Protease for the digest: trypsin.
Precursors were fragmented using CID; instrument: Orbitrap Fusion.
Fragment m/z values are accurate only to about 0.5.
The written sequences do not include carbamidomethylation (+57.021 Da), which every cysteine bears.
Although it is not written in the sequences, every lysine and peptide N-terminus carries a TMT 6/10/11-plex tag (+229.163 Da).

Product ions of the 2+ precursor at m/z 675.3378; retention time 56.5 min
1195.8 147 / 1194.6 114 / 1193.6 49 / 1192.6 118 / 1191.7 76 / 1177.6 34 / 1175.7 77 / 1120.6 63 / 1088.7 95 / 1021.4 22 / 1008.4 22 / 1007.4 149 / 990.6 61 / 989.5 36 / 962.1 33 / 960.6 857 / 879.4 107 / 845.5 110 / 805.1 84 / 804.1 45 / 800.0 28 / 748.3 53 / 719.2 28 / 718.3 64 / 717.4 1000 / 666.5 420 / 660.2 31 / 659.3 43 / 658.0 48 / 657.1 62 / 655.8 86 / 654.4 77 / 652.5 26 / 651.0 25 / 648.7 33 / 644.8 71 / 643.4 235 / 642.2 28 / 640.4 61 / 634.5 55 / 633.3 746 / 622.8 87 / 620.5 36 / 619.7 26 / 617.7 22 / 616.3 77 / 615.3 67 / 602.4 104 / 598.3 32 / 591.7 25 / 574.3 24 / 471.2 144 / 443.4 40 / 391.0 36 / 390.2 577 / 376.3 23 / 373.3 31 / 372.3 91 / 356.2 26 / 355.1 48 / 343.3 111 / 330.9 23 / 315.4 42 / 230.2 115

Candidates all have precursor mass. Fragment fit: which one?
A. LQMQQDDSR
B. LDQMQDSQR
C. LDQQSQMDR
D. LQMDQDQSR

D. Matched b and y ions: 9 for A, 8 for B, 3 for C and 13 for D.

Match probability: 99%
Peaks accounted for: a1 315.4, b1 343.3, y3-H2O 372.3, y3 390.2, y3 13C 391.0, a2 443.4, b2 471.2, b3 602.4, y5-H2O 615.3, y5-NH3 616.3, y5 633.3, parent-H2O(2+) 666.5, b4 717.4, b4 13C 718.3, y6 748.3, b5 845.5, y7 879.4, b6 960.6, y8-H2O 989.5, y8 1007.4, y8 13C 1008.4, b7 1088.7, b8 1175.7